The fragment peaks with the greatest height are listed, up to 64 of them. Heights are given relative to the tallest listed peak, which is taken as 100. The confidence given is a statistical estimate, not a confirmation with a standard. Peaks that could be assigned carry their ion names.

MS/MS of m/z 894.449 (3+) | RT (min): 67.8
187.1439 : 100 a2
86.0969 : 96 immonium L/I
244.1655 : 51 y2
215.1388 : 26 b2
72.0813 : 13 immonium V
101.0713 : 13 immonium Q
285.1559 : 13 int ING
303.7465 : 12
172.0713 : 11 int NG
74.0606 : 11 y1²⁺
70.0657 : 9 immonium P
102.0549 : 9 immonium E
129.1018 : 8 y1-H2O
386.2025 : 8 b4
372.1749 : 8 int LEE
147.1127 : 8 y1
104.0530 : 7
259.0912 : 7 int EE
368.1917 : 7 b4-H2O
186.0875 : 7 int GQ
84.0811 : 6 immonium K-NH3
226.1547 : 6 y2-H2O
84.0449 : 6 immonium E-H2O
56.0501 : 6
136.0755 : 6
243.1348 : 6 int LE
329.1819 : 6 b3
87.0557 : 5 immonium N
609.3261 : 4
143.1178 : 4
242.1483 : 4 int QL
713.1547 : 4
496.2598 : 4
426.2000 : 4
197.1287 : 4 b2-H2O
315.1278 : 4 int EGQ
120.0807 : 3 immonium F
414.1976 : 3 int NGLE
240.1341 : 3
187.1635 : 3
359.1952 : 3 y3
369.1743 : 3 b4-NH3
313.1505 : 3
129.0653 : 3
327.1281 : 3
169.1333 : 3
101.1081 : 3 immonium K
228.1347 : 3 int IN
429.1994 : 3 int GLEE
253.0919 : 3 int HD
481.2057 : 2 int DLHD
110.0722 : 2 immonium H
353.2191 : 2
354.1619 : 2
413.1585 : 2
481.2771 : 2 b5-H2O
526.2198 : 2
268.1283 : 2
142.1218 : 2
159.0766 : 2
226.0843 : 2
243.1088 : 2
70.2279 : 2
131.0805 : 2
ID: TINGLEEIEEGQLLVDGFDLHDPK
Probability correct: 90%
Not ruled out: none in contention
PTMs: none
Monoisotopic mass: 2680.3232 Da
Intensity explained: 84%
Cleavages seen: 6 of 23
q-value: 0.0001
Protein match: ATPase component (GlnQ) (FTRO_0041730, A0A3F3HF74)
Residues: 48-71
Protein's organism: Fructobacillus tropaeoli
Observed mass: 2680.325 Da
Order taken from the database: T1-I2, L5-H21

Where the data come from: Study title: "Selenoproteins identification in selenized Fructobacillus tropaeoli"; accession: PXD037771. The analysed material came from Fructobacillus tropaeoli. Sample details: strain: CRL 2034; material: cell-free extract; medium: MRSf; time: 24 h growth; extract: size-exclusion chromatography selenium peak fraction, trypsin digest. The proteins had been digested by trypsin. Which instrument and fragmentation? Q Exactive HF and HCD.